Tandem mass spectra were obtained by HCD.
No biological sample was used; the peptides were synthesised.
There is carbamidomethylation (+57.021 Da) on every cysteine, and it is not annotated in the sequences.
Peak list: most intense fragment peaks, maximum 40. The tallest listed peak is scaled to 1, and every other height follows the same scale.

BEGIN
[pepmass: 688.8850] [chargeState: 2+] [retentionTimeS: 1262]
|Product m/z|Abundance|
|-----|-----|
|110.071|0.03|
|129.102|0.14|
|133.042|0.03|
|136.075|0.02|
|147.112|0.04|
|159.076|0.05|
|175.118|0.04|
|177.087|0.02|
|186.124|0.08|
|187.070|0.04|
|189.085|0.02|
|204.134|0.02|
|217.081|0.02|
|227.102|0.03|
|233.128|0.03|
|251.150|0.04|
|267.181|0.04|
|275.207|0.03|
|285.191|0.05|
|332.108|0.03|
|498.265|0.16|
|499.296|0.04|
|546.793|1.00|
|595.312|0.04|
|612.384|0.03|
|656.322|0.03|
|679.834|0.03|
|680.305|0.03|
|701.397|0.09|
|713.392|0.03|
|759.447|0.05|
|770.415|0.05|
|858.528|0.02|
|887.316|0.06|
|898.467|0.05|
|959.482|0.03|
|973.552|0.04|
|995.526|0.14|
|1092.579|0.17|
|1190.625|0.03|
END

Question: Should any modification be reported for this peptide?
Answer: No.

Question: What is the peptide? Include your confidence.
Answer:
1. GKVPPGAGPGSPLSR, almost certain, 99%

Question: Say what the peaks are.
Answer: 175.118: y1, 713.392: y7, 770.415: y8, 898.467: y10, 995.526: y11, 498.265: y11²⁺, 1092.579: y12, 546.793: y12²⁺, 186.124: b2, 285.191: b3, 267.181: b3-H2O

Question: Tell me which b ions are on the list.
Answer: b2 and b3.

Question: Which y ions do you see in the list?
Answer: y1, y7, y8, y10, y11 and y12.